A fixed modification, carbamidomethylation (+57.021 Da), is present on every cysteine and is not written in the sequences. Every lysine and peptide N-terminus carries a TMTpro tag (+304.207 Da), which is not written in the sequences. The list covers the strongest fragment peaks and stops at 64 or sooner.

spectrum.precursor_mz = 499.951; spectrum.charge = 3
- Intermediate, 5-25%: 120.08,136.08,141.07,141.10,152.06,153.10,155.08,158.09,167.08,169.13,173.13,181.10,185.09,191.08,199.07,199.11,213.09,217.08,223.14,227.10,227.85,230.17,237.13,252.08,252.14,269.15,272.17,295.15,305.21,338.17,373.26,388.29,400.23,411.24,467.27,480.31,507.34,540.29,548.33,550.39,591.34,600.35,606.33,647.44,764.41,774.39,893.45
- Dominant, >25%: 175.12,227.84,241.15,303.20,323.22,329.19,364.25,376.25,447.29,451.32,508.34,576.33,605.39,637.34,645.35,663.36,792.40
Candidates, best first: {"AAESETPGK": 0.99}
Mods: only the fixed ones
Theoretical neutral mass: 1496.8332 Da
Cleavages seen: 8 of 8
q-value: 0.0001
Species: Homo sapiens
Residues whose order the peaks leave open: none
Identified fragments: 508.34 y_2, 605.39 y_3, 303.20 y_3++, 451.32 y_1, 576.33 b_3, 792.40 b_5, 663.36 b_4, 376.25 b_1, 447.29 b_2, 645.35 b_4-H2O, 305.21 tag ion, 764.41 a_5, 199.07 int(ES-H2O), 548.33 a_3, 893.45 b_6, 774.39 b_5-H2O, 155.08 int(PG), 217.08 int(ES), 199.11 int(TP), 181.10 int(TP-H2O)

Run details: The analysed material came from Homo sapiens. Experimental condition: method: TMTpro 18-plex, Orbitrap HCD MS2. The protease used was trypsin. Fragmentation = HCD.